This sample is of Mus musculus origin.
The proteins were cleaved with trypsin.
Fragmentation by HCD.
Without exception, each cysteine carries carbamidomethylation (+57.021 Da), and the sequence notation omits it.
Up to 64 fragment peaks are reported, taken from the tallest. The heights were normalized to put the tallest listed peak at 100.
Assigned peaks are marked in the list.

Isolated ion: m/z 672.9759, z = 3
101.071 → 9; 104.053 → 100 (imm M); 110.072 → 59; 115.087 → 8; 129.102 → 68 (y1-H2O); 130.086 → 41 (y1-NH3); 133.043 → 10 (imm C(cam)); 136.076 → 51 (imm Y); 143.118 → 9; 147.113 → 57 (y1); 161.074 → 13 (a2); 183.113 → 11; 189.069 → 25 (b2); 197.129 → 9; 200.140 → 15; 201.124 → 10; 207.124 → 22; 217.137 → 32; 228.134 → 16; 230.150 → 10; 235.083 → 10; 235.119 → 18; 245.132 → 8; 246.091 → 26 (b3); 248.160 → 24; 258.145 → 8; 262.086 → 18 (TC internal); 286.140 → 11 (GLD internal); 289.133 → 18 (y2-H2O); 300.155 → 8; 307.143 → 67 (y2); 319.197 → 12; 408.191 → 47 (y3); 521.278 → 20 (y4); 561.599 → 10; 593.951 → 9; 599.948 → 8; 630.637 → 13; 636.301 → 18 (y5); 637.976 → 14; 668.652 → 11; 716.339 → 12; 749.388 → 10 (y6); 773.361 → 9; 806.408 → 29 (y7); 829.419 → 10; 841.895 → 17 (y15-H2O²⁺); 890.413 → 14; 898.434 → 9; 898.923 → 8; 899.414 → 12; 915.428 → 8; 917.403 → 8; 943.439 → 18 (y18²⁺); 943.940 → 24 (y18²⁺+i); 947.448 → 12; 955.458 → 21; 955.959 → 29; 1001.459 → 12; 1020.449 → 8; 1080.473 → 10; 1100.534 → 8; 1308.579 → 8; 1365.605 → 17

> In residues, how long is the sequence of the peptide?
Length: 19 residues.

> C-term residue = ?
Lysine (K).

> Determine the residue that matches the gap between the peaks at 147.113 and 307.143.
Here the gap is 160.030, a match for cysteine (C) with carbamidomethylation with its residue mass of 160.031.

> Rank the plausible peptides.
MGGATSRGENSYGLDITCK [secure]

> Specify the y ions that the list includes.
y1, y2, y3, y4, y5, y6, y7 and y18.